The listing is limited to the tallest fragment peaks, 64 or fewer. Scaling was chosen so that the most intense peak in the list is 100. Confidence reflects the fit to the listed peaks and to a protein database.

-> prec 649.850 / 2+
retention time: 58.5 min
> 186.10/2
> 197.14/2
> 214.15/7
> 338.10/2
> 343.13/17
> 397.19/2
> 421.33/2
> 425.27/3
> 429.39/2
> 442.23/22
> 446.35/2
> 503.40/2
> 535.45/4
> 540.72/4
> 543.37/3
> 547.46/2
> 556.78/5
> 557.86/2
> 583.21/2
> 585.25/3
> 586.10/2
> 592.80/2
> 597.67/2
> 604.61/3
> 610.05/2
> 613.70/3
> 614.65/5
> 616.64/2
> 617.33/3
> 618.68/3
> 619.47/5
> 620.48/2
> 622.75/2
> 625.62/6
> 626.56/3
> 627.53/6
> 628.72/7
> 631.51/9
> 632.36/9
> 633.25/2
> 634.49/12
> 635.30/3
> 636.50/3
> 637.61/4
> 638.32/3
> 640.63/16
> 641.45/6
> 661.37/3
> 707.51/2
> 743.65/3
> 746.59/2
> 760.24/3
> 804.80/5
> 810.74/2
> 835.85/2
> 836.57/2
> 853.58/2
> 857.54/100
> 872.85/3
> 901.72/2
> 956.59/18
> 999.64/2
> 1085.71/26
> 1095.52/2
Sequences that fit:
1. NVEVPVSQLEK[+57.0215]	45%
2. NVEVPVSQLE[+57.0215]K	25%
The peaks do not settle the modification site.
Observed mass: 1297.685 Da
Peaks accounted for (best match): [(197.14, "b2-NH3+"), (214.15, "b2+"), (343.13, "b3+"), (425.27, "b4-NH3+"), (442.23, "b4+"), (446.35, "y3+"), (543.37, "y9++"), (592.80, "y10++"), (638.32, "b6+"), (640.63, "p-H2O++"), (661.37, "y5+"), (707.51, "b7-H2O+"), (857.54, "y7+"), (956.59, "y8+"), (1085.71, "y9+"), (1095.52, "b10+")]

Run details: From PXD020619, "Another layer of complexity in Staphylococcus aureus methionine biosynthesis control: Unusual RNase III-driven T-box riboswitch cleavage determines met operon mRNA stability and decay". Organism(s): Staphylococcus aureus subsp. aureus str. Newman. The sample: strain: Newman; material: cells; medium: chemically defined medium without methionine; treatment: methionine addition after methionine deprivation; dose: 10 mM methionine; time: 60 min after methionine addition; method: Orbitrap Elite, label-free. The enzyme used for digestion was trypsin. Fragmentation: CID. MS2 resolution: low (0.5 m/z tolerance).